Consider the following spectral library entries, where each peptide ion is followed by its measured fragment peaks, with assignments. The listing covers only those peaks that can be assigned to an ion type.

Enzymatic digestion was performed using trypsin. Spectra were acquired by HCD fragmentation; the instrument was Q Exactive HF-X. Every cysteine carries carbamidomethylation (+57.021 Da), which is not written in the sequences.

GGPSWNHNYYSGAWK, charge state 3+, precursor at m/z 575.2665
110.0731 26 [immonium H],
115.0521 26 [b2],
127.0884 13 [internal GP-28],
129.1042 44 [y1-18],
130.0883 30 [y1-17],
136.0776 62 [immonium Y],
147.1149 56 [y1],
155.0839 8 [internal GP],
157.0993 30 [internal PS-28],
159.0939 100 [immonium W],
185.0947 22 [internal PS],
212.1058 7 [b3],
246.1252 8 [internal SW-28],
252.1123 14 [internal NH],
274.1223 9 [internal SW],
299.1411 8 [b4],
333.1970 37 [y2],
368.6670 30 [b7^2],
404.2351 12 [y3],
444.2298 8 [y4-17],
461.2567 23 [y4],
485.2171 9 [b5],
537.2515 59 [y13^3],
548.2901 68 [y5],
563.2676 29 [y9^2],
611.7749 8 [y10-17^2],
620.2881 24 [y10^2],
622.2814 10 [internal PSWNH],
704.8167 17 [y11-17^2],
711.3557 46 [y6],
713.3284 24 [y11^2],
736.3248 7 [b7],
747.8390 9 [y12-18^2],
748.3351 27 [y12-17^2],
756.8467 79 [y12^2],
805.3742 20 [y13^2],
874.4221 32 [y7],
988.4649 29 [y8],
1125.5312 14 [y9]
Probability: 99%

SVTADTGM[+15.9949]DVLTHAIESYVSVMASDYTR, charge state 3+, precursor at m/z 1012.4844
136.0777 18 [immonium Y],
145.0993 7 [internal TA-28],
159.1150 88 [a2],
173.0946 9 [internal TA],
175.1213 9 [y1],
187.1103 56 [b2],
217.0843 5 [internal DT],
223.1108 4 [internal SY-28],
243.1360 6 [internal IE],
251.1064 5 [internal SY],
270.1482 22 [b3-18],
276.1704 6 [y2],
288.1229 25 [internal TAD],
288.1595 29 [b3],
332.1649 3 [internal SYV-18],
341.1865 22 [b4-18],
350.1762 3 [internal SYV],
359.1974 5 [b4],
362.1406 5 [internal M[+15.9949]DV],
389.1723 6 [internal TADT],
423.2399 4 [internal LTHA],
439.2360 27 [y3],
456.2139 6 [b5-18],
474.2260 8 [b5],
554.2639 16 [y4],
557.2668 4 [b6-18],
575.2748 7 [b6],
641.2968 39 [y5],
699.3298 4 [b14-18^2],
712.3359 54 [y6],
764.8778 4 [b15^2],
820.3934 5 [b16-18^2],
829.3973 4 [b16^2],
829.8962 6 [b16^2 iso1],
843.3779 77 [y7],
863.9119 10 [b17-18^2],
872.9131 4 [b17^2],
873.4227 6 [b17^2 iso1],
914.9348 3 [y16^2],
942.4483 33 [y8],
945.4487 7 [b18-18^2],
1029.4800 100 [y9],
1071.5415 4 [y19^2],
1128.5488 46 [y10],
1231.0967 8 [y22^2],
1281.6113 7 [y23^2],
1282.1156 17 [y23^2 iso1],
1291.6097 9 [y11],
1339.1383 8 [y24^2],
1339.6311 17 [y24^2 iso1],
1378.6466 14 [y12],
1416.6632 6 [y26-17^2],
1425.1750 7 [y26^2],
1425.6691 18 [y26^2 iso1],
1507.6946 14 [y13],
1620.7706 5 [y14],
1691.8110 4 [y15]
Probability: 99%

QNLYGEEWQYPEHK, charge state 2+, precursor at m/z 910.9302
101.0729 10 [a1],
110.0731 11 [immonium H],
129.1039 8 [y1-18],
136.0775 31 [immonium Y],
147.1152 13 [y1],
225.1021 15 [b2-18],
226.0847 14 [b2-17],
243.1124 51 [b2],
266.1645 10 [y2-18],
284.1747 29 [y2],
338.1876 14 [b3-18],
339.1702 38 [b3-17],
350.1371 5 [internal YGE],
356.1973 45 [b3],
364.1648 8 [internal PEH],
413.2177 5 [y3],
479.1830 7 [internal YGEE],
492.2625 10 [y4-18],
501.2496 8 [b4-18],
502.2395 19 [b4-17],
510.2736 100 [y4],
559.2614 10 [b5-17],
651.8018 5 [y10^2],
673.3416 38 [y5],
688.3036 8 [b6-17],
733.3309 6 [y11^2],
784.3753 8 [y6-17],
801.4074 22 [y6],
817.3563 9 [b7-17],
901.9235 46 [parent-18^2],
987.4774 27 [y7],
1116.5267 21 [y8],
1245.5609 12 [y9],
1285.5713 5 [y10-17],
1293.5624 6 [b10-18],
1302.5945 50 [y10],
1465.6537 35 [y11],
1578.7379 10 [y12]
Probability: 99%